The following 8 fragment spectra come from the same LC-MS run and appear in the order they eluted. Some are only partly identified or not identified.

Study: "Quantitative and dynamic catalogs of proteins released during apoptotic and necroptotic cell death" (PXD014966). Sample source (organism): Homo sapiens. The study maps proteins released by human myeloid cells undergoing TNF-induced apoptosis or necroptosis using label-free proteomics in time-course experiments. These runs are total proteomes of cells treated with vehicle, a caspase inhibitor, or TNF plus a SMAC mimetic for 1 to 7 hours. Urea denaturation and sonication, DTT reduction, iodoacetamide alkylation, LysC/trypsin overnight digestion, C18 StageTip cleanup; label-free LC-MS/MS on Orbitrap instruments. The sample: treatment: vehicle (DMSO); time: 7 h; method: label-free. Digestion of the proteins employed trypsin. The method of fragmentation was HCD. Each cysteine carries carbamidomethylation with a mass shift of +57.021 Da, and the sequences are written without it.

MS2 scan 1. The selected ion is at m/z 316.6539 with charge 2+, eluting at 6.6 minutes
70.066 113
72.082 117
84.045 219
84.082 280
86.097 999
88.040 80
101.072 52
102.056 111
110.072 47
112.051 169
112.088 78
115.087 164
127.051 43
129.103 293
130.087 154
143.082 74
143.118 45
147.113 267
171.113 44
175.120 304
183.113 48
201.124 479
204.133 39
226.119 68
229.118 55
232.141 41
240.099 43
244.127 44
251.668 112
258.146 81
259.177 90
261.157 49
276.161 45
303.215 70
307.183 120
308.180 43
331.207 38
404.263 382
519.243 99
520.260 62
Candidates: unknown
Measured neutral mass: 631.293 Da

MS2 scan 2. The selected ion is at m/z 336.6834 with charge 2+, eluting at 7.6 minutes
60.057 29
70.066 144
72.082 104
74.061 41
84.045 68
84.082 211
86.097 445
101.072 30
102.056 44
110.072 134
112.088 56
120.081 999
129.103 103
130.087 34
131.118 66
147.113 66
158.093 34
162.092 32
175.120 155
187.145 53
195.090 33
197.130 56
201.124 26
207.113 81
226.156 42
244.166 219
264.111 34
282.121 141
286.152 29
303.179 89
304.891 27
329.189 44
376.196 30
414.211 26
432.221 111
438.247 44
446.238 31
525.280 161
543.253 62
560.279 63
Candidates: unknown
Measured neutral mass: 671.352 Da

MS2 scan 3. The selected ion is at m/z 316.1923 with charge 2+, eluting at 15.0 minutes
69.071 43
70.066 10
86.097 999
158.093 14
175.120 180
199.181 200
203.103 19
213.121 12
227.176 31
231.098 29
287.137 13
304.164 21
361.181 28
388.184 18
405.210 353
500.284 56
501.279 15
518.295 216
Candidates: no confident match
Measured neutral mass: 630.370 Da

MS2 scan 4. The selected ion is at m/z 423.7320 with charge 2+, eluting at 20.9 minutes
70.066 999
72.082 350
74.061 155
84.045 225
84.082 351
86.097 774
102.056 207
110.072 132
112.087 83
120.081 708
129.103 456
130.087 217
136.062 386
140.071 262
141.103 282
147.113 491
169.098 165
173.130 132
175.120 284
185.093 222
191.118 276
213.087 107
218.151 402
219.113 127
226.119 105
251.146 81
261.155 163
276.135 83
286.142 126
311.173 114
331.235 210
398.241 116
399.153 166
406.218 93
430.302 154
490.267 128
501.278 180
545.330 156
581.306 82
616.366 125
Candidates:
* ETADVIAK (0.98)
Calculated mass: 845.4494 Da | Share of listed intensity explained: 47% | Backbone bonds with an ion: 6 of 7 | From protein: Trafficking protein particle complex subunit 3 (TRAPPC3, O43617) | Measured neutral mass: 845.449 Da | Order not shown by the fragments: E1-T2
Fragment matches:
72.082 → imm. V
74.061 → imm. T
84.045 → imm. E-H2O
84.082 → imm. K-NH3
86.097 → imm. L/I
102.056 → a1
129.103 → y1-H2O
130.087 → y1-NH3
147.113 → y1
213.087 → b2-H2O
218.151 → y2
286.142 → internal-ADV
331.235 → y3
399.153 → b4-H2O
430.302 → y4
545.330 → y5
616.366 → y6

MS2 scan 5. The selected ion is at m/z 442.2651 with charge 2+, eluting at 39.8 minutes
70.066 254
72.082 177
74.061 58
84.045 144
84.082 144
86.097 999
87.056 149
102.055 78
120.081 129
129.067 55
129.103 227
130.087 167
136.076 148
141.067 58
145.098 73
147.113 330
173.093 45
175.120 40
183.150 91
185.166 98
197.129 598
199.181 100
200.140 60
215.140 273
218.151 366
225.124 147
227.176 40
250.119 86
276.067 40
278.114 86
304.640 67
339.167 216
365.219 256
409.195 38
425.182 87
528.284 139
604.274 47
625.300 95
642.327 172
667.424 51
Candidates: unassigned
Measured neutral mass: 882.516 Da

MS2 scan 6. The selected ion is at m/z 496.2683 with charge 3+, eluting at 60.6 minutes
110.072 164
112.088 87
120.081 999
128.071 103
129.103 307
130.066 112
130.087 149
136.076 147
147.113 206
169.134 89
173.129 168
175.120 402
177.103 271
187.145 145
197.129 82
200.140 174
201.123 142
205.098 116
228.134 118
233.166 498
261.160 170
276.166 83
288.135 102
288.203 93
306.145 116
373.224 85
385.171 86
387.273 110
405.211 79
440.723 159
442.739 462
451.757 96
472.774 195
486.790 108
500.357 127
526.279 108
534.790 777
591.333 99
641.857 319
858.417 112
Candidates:
* GFTIPEAFRGVHR (0.80)
Measured neutral mass: 1485.783 Da
Fragment matches:
110.072 → imm. H
112.088 → imm. R-NH3
120.081 → imm. F
175.120 → y1
177.103 → a2
205.098 → b2
288.135 → b3-H2O
306.145 → b3
526.279 → y9-NH3(2+)
534.790 → y9(2+)
591.333 → y10(2+)
641.857 → y11(2+)

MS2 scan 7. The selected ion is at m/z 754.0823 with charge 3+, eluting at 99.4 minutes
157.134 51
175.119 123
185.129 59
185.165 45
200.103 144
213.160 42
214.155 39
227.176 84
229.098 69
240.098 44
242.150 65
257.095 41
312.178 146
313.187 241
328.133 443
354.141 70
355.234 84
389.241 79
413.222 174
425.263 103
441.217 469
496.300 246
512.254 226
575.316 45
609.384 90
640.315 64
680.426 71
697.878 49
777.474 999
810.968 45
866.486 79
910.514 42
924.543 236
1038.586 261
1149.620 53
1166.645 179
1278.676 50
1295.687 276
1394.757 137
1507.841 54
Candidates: unassigned
Measured neutral mass: 2259.225 Da

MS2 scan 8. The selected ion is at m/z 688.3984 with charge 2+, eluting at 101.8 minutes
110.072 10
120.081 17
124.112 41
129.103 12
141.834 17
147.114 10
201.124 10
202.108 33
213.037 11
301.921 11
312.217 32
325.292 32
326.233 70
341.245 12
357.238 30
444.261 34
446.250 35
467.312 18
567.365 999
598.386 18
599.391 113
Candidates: no peptide assigned
Measured neutral mass: 1374.782 Da